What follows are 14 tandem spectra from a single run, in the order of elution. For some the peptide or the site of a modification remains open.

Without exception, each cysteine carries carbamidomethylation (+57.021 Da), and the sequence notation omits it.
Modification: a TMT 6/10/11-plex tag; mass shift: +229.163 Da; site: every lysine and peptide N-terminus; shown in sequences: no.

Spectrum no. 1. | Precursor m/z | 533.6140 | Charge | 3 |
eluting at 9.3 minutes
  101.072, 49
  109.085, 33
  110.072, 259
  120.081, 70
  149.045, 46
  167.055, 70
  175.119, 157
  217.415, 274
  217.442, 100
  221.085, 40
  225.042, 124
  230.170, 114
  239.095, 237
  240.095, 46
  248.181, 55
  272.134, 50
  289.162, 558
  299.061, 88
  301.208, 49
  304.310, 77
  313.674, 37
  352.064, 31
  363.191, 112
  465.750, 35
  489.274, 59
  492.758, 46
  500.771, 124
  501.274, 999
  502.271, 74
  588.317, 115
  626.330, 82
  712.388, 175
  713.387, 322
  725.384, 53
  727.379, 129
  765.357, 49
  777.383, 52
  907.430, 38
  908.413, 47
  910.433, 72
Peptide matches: {"TQEHFTHNTVR": 0.99}
Mods: only the fixed ones
Fragment annotation: y1+ 175.119; y4+ 489.274; y5+ 626.330; y5++ 313.674; y6+ 727.379; b3+ 588.317; b4+ 725.384; b4++ 363.191; imm Q 101.072; imm H 110.072; imm F 120.081; tag ion 230.170

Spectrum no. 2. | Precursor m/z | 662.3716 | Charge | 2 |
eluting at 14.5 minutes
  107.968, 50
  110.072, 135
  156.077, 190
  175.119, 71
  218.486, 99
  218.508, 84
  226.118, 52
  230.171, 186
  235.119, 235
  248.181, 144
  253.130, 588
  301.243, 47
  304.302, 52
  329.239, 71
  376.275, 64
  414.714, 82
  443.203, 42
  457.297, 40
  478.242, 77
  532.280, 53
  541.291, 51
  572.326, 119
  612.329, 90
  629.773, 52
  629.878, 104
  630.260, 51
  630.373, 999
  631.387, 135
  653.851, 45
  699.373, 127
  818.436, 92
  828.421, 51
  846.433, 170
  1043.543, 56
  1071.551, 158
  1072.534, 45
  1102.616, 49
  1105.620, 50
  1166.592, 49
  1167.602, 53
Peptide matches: {"VQDQM(ox)TK": 0.65, "VQDNFDK": 0.25}
Fragment annotation, taking the likeliest candidate: y1+ 376.275; b1+ 329.239; b2+ 457.297; b3+ 572.326; a1+ 301.243; parent-CH4SO++ 630.373; parent-NH3++ 653.851; tag ion 230.171

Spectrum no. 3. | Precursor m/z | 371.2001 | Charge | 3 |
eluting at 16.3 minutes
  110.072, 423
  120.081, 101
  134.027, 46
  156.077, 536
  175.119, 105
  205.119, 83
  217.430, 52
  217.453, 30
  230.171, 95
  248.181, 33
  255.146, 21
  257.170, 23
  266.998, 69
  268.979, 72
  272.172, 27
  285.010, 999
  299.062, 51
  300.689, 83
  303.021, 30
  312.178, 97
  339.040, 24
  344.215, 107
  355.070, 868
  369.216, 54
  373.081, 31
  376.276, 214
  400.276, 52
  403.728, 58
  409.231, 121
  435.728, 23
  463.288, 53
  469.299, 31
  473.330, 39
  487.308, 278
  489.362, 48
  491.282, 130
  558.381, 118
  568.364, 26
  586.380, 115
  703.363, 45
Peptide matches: {"NFPDPHR": 0.98}
Mods: only the fixed ones
Fragment annotation: y1+ 175.119; y2+ 312.178; y3+ 409.231; y3++ 205.119; b1+ 344.215; b2+ 491.282; b4+ 703.363; a2+ 463.288; imm H 110.072; imm F 120.081; tag ion 230.171

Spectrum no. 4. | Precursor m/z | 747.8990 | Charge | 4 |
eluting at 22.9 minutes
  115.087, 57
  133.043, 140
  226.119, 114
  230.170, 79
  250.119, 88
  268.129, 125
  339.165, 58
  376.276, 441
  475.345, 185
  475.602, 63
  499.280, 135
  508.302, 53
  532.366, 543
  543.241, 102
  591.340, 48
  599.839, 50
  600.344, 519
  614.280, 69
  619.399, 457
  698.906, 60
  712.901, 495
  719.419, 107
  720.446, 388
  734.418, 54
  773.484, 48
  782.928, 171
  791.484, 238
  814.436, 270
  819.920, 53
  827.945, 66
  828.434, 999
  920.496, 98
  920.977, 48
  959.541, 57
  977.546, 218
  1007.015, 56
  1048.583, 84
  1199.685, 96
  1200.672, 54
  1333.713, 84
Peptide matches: {"KGEQGGPSPQACPSTAGEATSGVK": 0.99}
Mods: only the fixed ones
Fragment annotation: y1+ 376.276; y2+ 475.345; y3+ 532.366; y4+ 619.399; y5+ 720.446; y6+ 791.484; y8+ 977.546; y9+ 1048.583; y12+ 1333.713; b6++ 508.302; b8+ 1199.685; b8++ 600.344; b10++ 712.901; b12++ 828.434; y8-H2O+ 959.541; b8-H2O++ 591.340; b12-NH3++ 819.920; int(PQ) 226.119; int(GPSP) 339.165; int(PSTAGE) 543.241; imm C(cam) 133.043; tag ion 230.170

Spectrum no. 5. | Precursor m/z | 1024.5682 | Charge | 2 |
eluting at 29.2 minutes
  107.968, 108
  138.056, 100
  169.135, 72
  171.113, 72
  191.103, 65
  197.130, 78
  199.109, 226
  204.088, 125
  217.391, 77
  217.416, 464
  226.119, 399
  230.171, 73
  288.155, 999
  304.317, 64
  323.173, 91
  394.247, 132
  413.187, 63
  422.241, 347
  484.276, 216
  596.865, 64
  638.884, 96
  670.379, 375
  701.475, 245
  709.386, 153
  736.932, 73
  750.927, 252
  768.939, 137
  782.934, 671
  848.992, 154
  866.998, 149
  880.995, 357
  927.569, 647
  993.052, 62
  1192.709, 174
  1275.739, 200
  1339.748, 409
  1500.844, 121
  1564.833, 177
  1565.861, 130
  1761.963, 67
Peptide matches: {"GGKPEPPAM(ox)PQPVPTA": 0.99}
Mods: oxidation on M9
Fragment annotation: y2+ 191.103; y3+ 288.155; y5+ 484.276; y7+ 709.386; y15+ 1761.963; b3+ 701.475; b5+ 927.569; b8+ 1192.709; b8++ 596.865; b9+ 1339.748; b9++ 670.379; b11++ 782.934; b13++ 880.995; int(PV-CO) 169.135; int(PT-CO) 171.113; int(PV) 197.130; int(PT) 199.109; int(PQ) 226.119; int(PQP) 323.173; int(PPAM(ox)) 413.187; int(PQPV) 422.241; tag ion 230.171

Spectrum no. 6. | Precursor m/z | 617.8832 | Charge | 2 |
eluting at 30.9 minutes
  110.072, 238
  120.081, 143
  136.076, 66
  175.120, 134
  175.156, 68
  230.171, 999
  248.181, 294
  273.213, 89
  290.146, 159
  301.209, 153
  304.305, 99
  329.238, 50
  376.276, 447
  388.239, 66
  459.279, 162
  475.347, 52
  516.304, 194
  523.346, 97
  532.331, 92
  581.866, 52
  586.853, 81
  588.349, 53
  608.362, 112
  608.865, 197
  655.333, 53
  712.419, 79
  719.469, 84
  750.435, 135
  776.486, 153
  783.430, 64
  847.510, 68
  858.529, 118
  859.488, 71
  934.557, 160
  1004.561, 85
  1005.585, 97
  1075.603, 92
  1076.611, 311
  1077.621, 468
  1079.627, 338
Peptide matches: {"ASAGPVFK": 0.99}
Mods: only the fixed ones
Fragment annotation: y1+ 376.276; y2+ 523.346; y4+ 719.469; y5+ 776.486; y7+ 934.557; b1+ 301.209; b2+ 388.239; b3+ 459.279; b4+ 516.304; b6+ 712.419; b7+ 859.488; a1+ 273.213; imm F 120.081; tag ion 230.171

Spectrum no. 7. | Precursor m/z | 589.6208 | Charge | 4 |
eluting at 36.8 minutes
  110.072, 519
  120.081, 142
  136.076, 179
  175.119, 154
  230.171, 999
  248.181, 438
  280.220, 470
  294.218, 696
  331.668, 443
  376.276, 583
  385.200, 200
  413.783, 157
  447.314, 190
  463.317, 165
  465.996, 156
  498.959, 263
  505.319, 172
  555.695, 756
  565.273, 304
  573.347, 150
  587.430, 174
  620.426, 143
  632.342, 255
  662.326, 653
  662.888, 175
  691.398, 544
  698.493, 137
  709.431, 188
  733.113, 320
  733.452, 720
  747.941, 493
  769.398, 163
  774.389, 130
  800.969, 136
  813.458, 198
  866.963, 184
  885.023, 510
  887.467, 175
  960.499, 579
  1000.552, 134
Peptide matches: {"KPAAVLKPGDWEK": 0.99}
Mods: only the fixed ones
Fragment annotation: y1+ 376.276; y2+ 505.319; y3+ 691.398; y6+ 960.499; y12++ 885.023; b1+ 587.430; b1++ 294.218; b4++ 413.783; b5++ 463.317; b7++ 698.493; b7+++ 465.996; b10+++ 555.695; tag ion 230.171

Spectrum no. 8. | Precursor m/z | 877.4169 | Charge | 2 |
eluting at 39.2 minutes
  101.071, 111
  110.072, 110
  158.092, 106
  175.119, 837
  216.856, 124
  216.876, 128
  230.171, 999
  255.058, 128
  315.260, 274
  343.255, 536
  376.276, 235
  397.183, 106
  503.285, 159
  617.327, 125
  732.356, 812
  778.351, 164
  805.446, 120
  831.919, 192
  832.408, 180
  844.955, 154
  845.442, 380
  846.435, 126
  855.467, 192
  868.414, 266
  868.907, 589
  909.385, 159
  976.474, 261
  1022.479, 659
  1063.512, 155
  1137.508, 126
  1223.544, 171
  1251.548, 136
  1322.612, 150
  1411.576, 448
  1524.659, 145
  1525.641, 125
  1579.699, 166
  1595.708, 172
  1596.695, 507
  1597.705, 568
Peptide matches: {"LCNDLMSCVQER": 0.99}
Mods: only the fixed ones
Fragment annotation: y1+ 175.119; y6+ 778.351; y7+ 909.385; y8+ 1022.479; y9+ 1137.508; y10+ 1251.548; y11+ 1411.576; b1+ 343.255; b2+ 503.285; b3+ 617.327; b4+ 732.356; b5+ 845.442; b6+ 976.474; b7+ 1063.512; b8+ 1223.544; b9+ 1322.612; b11+ 1579.699; y1-NH3+ 158.092; a1+ 315.260; parent-H2O++ 868.414; parent-NH3++ 868.907; imm Q 101.071; tag ion 230.171

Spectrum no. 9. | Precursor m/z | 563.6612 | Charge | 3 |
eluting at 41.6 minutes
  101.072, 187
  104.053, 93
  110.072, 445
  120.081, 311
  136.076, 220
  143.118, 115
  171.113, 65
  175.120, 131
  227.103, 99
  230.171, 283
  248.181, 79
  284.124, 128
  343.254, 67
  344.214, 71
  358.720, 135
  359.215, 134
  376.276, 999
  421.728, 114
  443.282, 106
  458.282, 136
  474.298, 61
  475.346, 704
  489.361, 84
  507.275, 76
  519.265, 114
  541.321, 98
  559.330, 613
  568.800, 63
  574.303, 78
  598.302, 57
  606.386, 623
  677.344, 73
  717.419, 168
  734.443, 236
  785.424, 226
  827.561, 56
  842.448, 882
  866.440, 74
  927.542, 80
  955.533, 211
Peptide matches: {"EVTPEGLQMVK": 0.99}
Mods: only the fixed ones
Fragment annotation: y1+ 376.276; y2+ 475.346; y3+ 606.386; y4+ 734.443; b1+ 359.215; b2+ 458.282; b3+ 559.330; b5+ 785.424; b6+ 842.448; b7+ 955.533; y4-NH3+ 717.419; b3-H2O+ 541.321; a7+ 927.542; int(GL-CO) 143.118; int(GL) 171.113; int(PE) 227.103; int(PEG) 284.124; imm Q 101.072; imm M 104.053; tag ion 230.171

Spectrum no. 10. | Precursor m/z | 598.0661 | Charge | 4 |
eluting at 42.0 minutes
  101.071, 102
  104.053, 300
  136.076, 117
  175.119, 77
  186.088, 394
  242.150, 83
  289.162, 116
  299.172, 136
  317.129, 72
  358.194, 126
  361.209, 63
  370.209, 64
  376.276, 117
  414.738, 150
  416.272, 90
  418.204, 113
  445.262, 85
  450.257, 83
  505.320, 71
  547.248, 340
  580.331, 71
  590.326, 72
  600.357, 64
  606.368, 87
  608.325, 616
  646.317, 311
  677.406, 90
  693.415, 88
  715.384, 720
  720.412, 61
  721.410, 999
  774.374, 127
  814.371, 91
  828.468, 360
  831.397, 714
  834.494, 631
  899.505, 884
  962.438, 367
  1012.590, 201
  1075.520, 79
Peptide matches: {"SVPM(ox)STVFYPSDGVATEK": 0.90}
Mods: oxidation on M4
Fragment annotation: y1+ 376.276; y2+ 505.320; y3+ 606.368; y4+ 677.406; b2+ 416.272; imm M 104.053; imm Y 136.076

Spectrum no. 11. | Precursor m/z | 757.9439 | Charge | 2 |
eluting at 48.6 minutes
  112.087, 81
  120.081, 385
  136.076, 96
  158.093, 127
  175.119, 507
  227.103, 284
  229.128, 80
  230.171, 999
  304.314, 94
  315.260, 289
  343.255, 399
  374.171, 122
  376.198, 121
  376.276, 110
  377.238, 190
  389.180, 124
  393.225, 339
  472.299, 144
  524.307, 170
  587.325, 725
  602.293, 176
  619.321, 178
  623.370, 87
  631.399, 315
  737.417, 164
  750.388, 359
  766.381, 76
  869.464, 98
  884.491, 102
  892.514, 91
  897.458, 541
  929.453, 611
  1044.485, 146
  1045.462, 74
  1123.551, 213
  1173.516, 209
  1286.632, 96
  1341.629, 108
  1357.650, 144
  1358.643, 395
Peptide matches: {"FFVNFPSAK": 0.99}
Mods: only the fixed ones
Fragment annotation: y1+ 376.276; y4+ 631.399; y6+ 892.514; b1+ 377.238; b2+ 524.307; b3+ 623.370; b4+ 737.417; b5+ 884.491; imm F 120.081; tag ion 230.171
Probable second peptide in the scan: IEDYFPEFAR/2 at m/z 758.39, with y1+ 175.119; y3+ 393.225; b2+ 472.299; b3+ 587.325; y5+ 619.321; b4+ 750.388; b5+ 897.458; y7+ 929.453; y8+ 1044.485; b7+ 1123.551; y9+ 1173.516

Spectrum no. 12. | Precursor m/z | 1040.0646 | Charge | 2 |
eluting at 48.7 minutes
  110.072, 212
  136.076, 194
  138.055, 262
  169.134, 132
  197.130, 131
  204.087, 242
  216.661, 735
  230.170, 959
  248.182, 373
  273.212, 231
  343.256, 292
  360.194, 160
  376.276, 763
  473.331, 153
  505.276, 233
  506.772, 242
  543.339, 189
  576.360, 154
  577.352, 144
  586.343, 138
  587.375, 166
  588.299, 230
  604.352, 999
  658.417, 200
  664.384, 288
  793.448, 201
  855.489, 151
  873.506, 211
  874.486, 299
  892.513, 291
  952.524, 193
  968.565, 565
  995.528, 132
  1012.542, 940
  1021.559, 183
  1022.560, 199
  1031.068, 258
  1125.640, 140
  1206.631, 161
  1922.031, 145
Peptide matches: {"PLFATNPFDQDVEK": 0.90}
Mods: only the fixed ones
Fragment annotation: y1+ 376.276; y8+ 1206.631; b3+ 587.375; b4+ 658.417; b6+ 873.506; b6-H2O+ 855.489; parent-H2O++ 1031.068; tag ion 230.170

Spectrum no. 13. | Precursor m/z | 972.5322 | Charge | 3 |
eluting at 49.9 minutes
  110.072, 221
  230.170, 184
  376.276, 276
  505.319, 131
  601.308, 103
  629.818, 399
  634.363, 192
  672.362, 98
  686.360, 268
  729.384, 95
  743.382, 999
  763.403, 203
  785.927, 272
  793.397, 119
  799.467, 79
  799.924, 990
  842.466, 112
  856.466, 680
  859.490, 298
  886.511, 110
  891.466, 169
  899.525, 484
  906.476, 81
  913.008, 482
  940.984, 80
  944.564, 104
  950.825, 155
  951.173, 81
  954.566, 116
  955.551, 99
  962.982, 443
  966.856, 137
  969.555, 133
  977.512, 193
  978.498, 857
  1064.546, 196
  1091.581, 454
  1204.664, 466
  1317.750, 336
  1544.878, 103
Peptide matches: {"AYAEELASHGLNIILISQEEEK": 0.99}
Mods: only the fixed ones
Fragment annotation: y1+ 376.276; y2+ 505.319; y3+ 634.363; y4+ 763.403; y5+ 891.466; y6+ 978.498; y7+ 1091.581; y8+ 1204.664; y9+ 1317.750; y11+ 1544.878; b5+ 793.397; b6+ 906.476; b7+ 977.512; b8+ 1064.546; b9++ 601.308; b10++ 629.818; b11++ 686.360; b12++ 743.382; b13++ 799.924; b14++ 856.466; b15++ 913.008; b16++ 969.555; parent-NH3+++ 966.856; imm H 110.072; tag ion 230.170

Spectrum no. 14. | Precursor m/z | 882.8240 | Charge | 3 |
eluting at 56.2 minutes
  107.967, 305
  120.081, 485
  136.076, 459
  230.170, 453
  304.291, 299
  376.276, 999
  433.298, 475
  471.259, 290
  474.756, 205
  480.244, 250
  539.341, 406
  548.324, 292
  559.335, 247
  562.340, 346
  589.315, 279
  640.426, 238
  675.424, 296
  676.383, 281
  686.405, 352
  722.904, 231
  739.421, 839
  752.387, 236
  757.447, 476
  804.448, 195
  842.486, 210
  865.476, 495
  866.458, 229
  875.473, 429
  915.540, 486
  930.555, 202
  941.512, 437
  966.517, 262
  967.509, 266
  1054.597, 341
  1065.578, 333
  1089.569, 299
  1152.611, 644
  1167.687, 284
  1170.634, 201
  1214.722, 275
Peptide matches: {"SLEGPLDLINYIDVAQQDGK": 0.99}
Mods: only the fixed ones
Fragment annotation: y1+ 376.276; y2+ 433.298; y3+ 548.324; y4+ 676.383; y5+ 804.448; y6+ 875.473; y8+ 1089.569; y15++ 967.509; b3+ 559.335; b7+ 941.512; b8+ 1054.597; b9+ 1167.687; imm Y 136.076; tag ion 230.170

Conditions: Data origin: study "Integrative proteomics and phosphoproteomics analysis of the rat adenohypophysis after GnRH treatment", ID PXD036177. The sample was sourced from Rattus norvegicus. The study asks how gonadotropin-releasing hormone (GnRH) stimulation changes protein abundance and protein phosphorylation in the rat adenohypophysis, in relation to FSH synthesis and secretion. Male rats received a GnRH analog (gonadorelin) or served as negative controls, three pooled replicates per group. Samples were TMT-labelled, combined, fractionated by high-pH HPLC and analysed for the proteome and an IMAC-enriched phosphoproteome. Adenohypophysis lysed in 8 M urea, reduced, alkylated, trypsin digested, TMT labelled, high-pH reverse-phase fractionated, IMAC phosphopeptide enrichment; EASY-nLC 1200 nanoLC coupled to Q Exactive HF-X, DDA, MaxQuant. Conditions of this sample: material: adenohypophysis; multiplexed conditions: negative control and GnRH (gonadorelin) treated. Digestion was done with trypsin. Frag. method: HCD.